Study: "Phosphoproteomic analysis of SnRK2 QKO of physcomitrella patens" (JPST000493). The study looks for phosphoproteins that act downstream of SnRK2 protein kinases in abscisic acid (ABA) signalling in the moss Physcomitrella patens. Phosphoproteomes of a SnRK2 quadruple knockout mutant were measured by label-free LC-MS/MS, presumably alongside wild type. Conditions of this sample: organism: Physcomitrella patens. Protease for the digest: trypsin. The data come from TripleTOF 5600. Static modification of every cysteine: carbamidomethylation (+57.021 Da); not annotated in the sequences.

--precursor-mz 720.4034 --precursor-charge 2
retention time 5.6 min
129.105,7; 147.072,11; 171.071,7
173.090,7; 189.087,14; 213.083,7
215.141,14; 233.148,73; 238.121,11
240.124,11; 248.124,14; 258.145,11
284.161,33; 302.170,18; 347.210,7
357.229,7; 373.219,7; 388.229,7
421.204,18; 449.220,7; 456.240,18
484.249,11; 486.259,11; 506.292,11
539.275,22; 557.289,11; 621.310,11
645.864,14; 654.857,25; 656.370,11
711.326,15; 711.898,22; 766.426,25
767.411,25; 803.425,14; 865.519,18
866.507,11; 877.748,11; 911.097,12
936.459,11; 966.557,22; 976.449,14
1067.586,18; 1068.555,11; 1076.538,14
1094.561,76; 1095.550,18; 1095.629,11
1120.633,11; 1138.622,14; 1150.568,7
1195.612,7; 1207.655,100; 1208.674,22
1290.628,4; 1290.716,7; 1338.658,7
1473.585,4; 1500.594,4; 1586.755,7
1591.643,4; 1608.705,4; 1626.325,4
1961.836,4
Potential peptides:
* STLATTVEKYITL, probability 99%
Modifications: none
Calculated mass: 1438.7919 Da
Error: +0.2 ppm
Share of listed intensity explained: 61%
Bond coverage: 10 of 12
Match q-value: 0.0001
Matched peaks: 1207.655 b11 | 1094.561 b10 | 233.148 y2 | 284.161 b3-H2O | 654.857 b12 2+ | 766.426 y6 | 966.557 y8 | 539.275 b10-NH3 2+ | 711.898 parent-NH3 2+ | 1067.586 y9 | 302.170 b3 | 421.204 int EKY | 456.240 b5-H2O | 865.519 y7 | 189.087 b2 | 215.141 y2-H2O | 803.425 b8 | 1138.622 y10 | 258.145 int EK | 557.289 b6-H2O | 656.370 b7-H2O | 1120.633 y10-H2O | 173.090 int AT | 1290.716 b12-H2O